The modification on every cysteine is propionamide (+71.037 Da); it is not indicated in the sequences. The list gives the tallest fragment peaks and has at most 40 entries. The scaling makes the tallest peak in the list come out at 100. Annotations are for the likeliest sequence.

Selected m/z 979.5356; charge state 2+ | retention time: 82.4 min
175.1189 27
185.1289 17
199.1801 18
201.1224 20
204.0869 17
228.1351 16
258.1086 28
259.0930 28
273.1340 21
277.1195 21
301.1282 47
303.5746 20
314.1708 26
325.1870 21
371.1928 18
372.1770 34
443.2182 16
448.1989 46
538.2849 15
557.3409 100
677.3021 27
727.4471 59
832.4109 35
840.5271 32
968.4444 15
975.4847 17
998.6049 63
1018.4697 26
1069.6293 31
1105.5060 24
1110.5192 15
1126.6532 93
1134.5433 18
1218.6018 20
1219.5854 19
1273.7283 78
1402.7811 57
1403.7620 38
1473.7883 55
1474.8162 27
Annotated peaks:
ion	m/z
y_1	175.1189
y_5	557.3409
y_7	727.4471
y_8	840.5271
y_10	998.6049
y_11	1069.6293
y_12	1126.6532
y_13	1273.7283
y_14	1402.7811
b_2	259.0930
b_3	372.1770
b_7	832.4109
b_5-H2O	538.2849
internal-LA	185.1289
internal-EF	277.1195
internal-LAE	314.1708
First choice: EQ[Deamidated]LLAEFGAGTLGLPALTR
Match probability: 95%
Modifications: deamidation on Q2 | Molecular formula: C88H144N22O28 | Calculated mass: 1957.0520 Da | Mass error: +2.4 ppm | Matched intensity: 55% | Backbone bonds with an ion: 11 of 18 | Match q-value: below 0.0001 | From protein: Epiplakin 1 (EPPK1, A0A3Q1LMV9) | Organism: Bos taurus

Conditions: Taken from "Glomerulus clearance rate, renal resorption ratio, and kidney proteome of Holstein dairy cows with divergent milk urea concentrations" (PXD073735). The biological material was derived from Bos taurus. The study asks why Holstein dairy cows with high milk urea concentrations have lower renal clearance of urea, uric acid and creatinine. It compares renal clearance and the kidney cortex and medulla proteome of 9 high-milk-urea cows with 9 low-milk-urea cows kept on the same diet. Conditions of this sample: strain: German Holstein; material: kidney cortex and medulla; medium: total mixed ration, 15% crude protein. The proteins underwent trypsin digestion. For these measurements the instrument was Q Exactive HF.